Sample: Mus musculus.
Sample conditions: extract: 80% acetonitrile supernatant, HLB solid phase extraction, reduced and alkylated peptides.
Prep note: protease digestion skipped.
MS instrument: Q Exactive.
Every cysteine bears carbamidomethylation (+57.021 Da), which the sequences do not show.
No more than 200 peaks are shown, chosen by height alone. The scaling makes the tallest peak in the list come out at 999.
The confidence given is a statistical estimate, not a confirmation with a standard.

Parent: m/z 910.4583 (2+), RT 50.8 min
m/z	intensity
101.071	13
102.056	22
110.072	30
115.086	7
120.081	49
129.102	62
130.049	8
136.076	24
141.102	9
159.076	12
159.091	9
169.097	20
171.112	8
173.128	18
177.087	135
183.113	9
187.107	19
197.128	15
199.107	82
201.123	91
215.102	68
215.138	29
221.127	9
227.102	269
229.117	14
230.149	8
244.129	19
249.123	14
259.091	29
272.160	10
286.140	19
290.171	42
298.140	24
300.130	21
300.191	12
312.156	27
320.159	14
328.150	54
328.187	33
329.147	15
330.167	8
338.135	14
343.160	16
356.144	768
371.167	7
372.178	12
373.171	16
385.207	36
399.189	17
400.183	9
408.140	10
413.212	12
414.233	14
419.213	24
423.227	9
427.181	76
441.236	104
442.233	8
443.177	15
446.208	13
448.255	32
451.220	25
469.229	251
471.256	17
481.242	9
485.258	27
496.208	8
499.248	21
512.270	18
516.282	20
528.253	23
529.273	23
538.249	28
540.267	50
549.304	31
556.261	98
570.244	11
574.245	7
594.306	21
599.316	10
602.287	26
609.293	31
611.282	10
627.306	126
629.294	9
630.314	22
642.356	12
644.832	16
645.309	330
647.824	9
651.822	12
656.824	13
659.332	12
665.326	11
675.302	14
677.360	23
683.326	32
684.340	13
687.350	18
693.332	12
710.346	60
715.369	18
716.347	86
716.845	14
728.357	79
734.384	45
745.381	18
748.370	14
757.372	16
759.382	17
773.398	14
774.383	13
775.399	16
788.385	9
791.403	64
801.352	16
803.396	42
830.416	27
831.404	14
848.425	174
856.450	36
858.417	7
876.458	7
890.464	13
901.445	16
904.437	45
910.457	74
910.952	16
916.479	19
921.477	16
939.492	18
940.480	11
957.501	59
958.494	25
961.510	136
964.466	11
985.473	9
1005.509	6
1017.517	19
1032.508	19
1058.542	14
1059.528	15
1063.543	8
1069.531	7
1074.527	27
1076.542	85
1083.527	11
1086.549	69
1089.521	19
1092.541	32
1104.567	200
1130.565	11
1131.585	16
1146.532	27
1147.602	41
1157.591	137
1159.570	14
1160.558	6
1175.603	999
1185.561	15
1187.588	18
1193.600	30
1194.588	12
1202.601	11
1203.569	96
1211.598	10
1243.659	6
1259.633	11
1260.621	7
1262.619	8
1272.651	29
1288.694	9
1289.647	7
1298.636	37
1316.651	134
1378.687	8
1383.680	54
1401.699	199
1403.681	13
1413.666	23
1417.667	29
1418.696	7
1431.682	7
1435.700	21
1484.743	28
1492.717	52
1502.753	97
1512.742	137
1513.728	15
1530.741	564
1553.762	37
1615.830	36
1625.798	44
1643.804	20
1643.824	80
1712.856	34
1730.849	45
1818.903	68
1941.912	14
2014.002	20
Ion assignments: 177.087 y2 +SA, 290.171 y3 +I, 419.213 y4 +E, 645.309 y6 +PE, 716.347 y7 +A, 964.466 y9 +TF, 1193.600 y11 +TK, 1378.687 y13 +GQ, 1435.700 y14 +G, 1492.717 y15 +G, 215.102 b2 +VD, 328.187 b3 +I, 385.207 b4 +G, 442.233 b5 +G, 499.248 b6 +G, 627.306 b7 +Q, 728.357 b8 +T, 856.450 b9 +K, 957.501 b10 +T, 1104.567 b11 +F, 1175.603 b12 +A, 1272.651 b13 +P, 1401.699 b14 +E, 1530.741 b15 +E, 1643.824 b16 +I, 1730.849 b17 +S, 159.076 y2-H2O, 272.160 y3-H2O, 481.242 b6-H2O, 609.293 b7-H2O, 710.346 b8-H2O, 939.492 b10-H2O, 940.480 b10-NH3, 1086.549 b11-H2O, 1157.591 b12-H2O, 1383.680 b14-H2O, 1512.742 b15-H2O, 1625.798 b16-H2O, 1712.856 b17-H2O, 187.107 a2, 300.191 a3, 414.233 a5, 471.256 a6, 599.316 a7, 1147.602 a12, 1502.753 a15, 1615.830 a16, 901.445 precursor-H2O^2, 910.457 precursor^2, 141.102 AP-CO internal, 169.097 AP internal, 171.112 IG internal, 173.128 IS-CO internal, 183.113 IS-H2O internal, 199.107 PE-CO internal, 201.123 IS internal, 221.127 TF-CO internal, 227.102 PE internal, 229.117 DI internal, 230.149 TK internal, 249.123 TF internal, 259.091 EE internal, 286.140 DIG internal, 298.140 APE internal, 300.130 GGGQ internal, 312.156 EIS-H2O internal, 320.159 TFA internal, 330.167 EIS internal, 338.135 PEE-H2O internal, 343.160 DIGG internal, 356.144 PEE internal, 372.178 EEI internal, 427.181 APEE internal, 448.255 KTFA internal, 469.229 PEEI internal, 556.261 PEEIS internal, 101.071 Imm-Q, 102.056 Imm-E, 120.081 Imm-F, 910.952 precursor^2 M+1
Sequences that fit:
1) VDIGGGQTKTFAPEEISA, 99%
Theoretical neutral mass: 1818.9000 Da
Matched intensity: 69%
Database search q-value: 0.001
Protein match: Endoplasmic reticulum chaperone BiP (Hspa5, P20029)
Species: Mus musculus
Precursor neutral mass: 1818.902 Da
Order not shown by the fragments: V1-D2